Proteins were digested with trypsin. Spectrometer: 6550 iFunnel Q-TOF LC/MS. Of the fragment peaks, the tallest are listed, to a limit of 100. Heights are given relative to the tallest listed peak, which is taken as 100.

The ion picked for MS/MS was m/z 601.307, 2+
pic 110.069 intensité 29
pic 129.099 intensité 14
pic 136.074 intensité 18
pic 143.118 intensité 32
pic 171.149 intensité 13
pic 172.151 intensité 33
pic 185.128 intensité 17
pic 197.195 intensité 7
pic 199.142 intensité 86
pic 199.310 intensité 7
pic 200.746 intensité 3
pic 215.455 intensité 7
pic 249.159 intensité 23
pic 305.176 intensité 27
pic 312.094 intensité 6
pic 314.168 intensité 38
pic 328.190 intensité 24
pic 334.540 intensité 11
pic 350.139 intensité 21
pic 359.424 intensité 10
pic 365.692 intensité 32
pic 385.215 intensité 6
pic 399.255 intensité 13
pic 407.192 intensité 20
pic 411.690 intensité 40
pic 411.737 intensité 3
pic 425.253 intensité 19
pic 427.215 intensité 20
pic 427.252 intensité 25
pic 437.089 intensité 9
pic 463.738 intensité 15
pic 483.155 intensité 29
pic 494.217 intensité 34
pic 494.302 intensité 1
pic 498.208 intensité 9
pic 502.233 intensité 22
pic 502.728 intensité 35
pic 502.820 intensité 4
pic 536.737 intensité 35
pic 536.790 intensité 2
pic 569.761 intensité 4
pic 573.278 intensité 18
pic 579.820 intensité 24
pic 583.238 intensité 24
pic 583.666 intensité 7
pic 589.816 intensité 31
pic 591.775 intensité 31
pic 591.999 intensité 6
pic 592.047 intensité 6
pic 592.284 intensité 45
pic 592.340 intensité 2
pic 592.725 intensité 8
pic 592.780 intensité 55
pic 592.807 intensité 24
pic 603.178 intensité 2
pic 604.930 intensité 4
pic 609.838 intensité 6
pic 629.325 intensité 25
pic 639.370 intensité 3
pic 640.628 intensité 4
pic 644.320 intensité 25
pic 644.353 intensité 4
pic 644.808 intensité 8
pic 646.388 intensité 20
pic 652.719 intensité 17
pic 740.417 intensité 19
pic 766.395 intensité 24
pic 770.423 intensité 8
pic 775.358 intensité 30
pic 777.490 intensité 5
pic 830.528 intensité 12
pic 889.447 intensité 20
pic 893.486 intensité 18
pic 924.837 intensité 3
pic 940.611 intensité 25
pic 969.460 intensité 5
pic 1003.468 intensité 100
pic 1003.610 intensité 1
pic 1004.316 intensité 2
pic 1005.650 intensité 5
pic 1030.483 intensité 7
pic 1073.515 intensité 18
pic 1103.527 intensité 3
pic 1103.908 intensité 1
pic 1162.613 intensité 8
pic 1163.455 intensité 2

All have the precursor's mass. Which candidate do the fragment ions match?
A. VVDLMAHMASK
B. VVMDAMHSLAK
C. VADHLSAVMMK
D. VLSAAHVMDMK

The answer is A.

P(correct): 0.99
Identified fragments:
m/z 110.07: H immonium
m/z 171.15: a2
m/z 199.14: b2
m/z 305.18: y3
m/z 314.17: b3
m/z 399.26: a4
m/z 427.25: b4
m/z 502.23: y9(2+)
m/z 573.28: y5
m/z 592.78: p-NH3(2+)
m/z 629.33: b6
m/z 644.32: y6
m/z 766.40: b7
m/z 775.36: y7
m/z 1003.47: y9